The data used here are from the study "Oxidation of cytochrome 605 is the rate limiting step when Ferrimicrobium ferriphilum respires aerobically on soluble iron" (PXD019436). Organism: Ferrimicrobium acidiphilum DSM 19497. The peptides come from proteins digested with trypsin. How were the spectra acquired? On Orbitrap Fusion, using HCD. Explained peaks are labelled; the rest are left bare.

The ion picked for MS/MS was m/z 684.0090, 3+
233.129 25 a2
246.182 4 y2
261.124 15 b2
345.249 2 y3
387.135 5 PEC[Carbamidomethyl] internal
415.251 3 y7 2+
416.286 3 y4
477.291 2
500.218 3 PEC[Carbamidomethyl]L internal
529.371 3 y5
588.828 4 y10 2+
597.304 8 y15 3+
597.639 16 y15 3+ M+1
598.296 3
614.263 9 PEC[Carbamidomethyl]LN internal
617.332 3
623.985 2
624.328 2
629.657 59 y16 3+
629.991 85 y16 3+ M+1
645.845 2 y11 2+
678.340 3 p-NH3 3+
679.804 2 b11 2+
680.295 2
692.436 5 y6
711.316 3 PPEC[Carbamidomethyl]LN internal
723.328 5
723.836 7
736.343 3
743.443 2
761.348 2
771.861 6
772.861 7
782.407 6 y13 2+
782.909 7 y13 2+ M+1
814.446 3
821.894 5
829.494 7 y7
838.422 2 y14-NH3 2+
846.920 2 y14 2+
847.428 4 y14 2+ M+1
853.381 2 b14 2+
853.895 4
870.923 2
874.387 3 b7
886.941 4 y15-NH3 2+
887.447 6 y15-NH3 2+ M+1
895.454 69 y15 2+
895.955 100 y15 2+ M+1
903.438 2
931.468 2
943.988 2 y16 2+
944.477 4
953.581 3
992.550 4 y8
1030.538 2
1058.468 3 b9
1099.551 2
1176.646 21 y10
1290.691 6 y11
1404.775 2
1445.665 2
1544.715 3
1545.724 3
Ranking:
1) YPPEC[Carbamidomethyl]LNPSYHYLAVVK - 0.99
Calculated mass: 2049.0030 Da | Matched intensity: 86% | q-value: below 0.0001 | Taxon: Ferrimicrobium acidiphilum | Precursor neutral mass: 2049.005 Da